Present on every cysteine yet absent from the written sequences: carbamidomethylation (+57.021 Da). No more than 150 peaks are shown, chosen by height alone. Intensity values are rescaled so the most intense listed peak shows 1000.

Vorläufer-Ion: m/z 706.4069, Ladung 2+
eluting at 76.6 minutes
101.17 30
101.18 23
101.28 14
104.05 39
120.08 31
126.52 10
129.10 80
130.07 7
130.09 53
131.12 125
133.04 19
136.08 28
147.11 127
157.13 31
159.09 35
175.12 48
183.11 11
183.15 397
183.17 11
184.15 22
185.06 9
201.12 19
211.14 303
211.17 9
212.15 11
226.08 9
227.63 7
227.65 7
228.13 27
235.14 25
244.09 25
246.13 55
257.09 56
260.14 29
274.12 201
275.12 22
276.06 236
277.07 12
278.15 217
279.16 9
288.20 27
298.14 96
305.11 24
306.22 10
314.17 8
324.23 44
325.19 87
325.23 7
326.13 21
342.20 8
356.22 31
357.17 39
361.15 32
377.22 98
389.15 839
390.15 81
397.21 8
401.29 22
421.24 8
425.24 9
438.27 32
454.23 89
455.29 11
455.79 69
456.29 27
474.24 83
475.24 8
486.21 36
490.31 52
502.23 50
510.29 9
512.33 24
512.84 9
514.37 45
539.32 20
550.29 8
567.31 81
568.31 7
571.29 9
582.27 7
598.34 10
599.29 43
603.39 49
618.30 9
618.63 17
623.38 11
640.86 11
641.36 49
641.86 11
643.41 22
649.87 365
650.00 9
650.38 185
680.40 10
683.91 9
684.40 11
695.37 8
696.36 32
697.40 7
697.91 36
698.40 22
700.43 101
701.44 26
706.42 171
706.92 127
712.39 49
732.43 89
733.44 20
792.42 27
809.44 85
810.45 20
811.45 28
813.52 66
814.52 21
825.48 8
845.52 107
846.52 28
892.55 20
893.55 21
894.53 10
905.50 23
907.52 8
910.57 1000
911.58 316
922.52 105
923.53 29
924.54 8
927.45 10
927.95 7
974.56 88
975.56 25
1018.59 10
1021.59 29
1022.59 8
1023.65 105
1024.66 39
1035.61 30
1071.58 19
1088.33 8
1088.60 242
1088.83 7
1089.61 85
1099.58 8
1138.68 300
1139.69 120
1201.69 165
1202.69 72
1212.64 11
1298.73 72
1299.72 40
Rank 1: ICDLPLGELLLR (prob. 90%)
PTMs: only the fixed ones
Mass error: +6.2 ppm
Explained intensity: 45%
Backbone bonds with an ion: 11 of 11
From protein: Firefly luciferase (PSYICH_LOCUS1123, A0A9P0G7H3)
Species: Psylliodes chrysocephalus
Neutral mass: 1410.799 Da
What each peak is:
| m/z | ion |
|---|---|
| 133.04 | immonium C(cam) |
| 175.12 | y1 |
| 246.13 | a2 |
| 274.12 | b2 |
| 275.12 | b2 iso1 |
| 276.06 | CD internal |
| 277.07 | CD internal iso1 |
| 288.20 | y2 |
| 356.22 | ELL internal |
| 361.15 | a3 |
| 389.15 | b3 |
| 390.15 | b3 iso1 |
| 397.21 | PLGE internal |
| 401.29 | y3 |
| 455.79 | y8²⁺ |
| 456.29 | y8²⁺ iso1 |
| 474.24 | a4 |
| 475.24 | a4 iso1 |
| 502.23 | b4 |
| 510.29 | PLGEL internal |
| 512.33 | y9²⁺ |
| 512.84 | y9²⁺ iso1 |
| 514.37 | y4 |
| 571.29 | a5 |
| 599.29 | b5 |
| 640.86 | y11-H2O²⁺ |
| 643.41 | y5 |
| 697.40 | prec-H2O²⁺ |
| 700.43 | y6 |
| 701.44 | y6 iso1 |
| 813.52 | y7 |
| 814.52 | y7 iso1 |
| 892.55 | y8-H2O |
| 893.55 | y8-NH3 |
| 910.57 | y8 |
| 911.58 | y8 iso1 |
| 1023.65 | y9 |
| 1024.66 | y9 iso1 |
| 1138.68 | y10 |
| 1139.69 | y10 iso1 |
| 1298.73 | y11 |
Probably mixed in: LPLNEIELLVMK (2+, m/z 706.42): y1 147.11, b2 211.14, y2 278.15, b3 324.23, y3 377.22, b4 438.27, y4 490.31, b5 567.31, y5 603.39, b6 680.40, y6 732.43, b7 809.44, y7 845.52, b8 922.52, y8 974.56, b9 1035.61, y9 1088.60, y10 1201.69

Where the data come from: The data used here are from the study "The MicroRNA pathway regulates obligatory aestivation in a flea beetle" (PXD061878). The sample was sourced from Psylliodes chrysocephalus. The sample: material: whole body, adult females (pool of 4). Proteolysis was carried out with trypsin. Mass spectrometer Q Exactive, fragmentation HCD.